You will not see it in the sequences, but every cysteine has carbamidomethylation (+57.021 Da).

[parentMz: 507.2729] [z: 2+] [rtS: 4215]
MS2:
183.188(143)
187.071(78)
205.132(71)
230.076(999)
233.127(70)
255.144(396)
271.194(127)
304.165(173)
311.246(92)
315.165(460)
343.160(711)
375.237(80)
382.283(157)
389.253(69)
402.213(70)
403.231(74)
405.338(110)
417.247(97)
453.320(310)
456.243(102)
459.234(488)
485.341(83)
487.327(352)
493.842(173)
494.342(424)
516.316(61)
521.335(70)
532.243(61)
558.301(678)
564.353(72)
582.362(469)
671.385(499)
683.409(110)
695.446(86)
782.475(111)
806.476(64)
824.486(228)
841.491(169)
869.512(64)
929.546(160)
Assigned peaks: 230.08 [b2], 255.14 [y2], 304.17 [VGF internal], 315.17 [a3], 343.16 [b3], 402.21 [y3], 403.23 [VGFV internal], 417.25 [IVGF internal], 456.24 [b4], 459.23 [y4], 558.30 [y5], 671.39 [y6], 841.49 [y8]
Call: [Carbamyl]-EGLIVGFVH, probability 0.99
Mods: carbamylation on the N-terminus
Chemical formula: C47H72N12O13
Calculated mass: 1012.5342 Da
Precursor mass error: -2.9 ppm
Intensity explained: 56%
Bonds covered: 7 of 8

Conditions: The sample originates from Homo sapiens. Recorded for this sample: strain: BT-474; material: cultured breast cancer cells; extract: full proteome, hydrophilic strong anion exchange fractionation; fraction: 13. Fragmentation by HCD.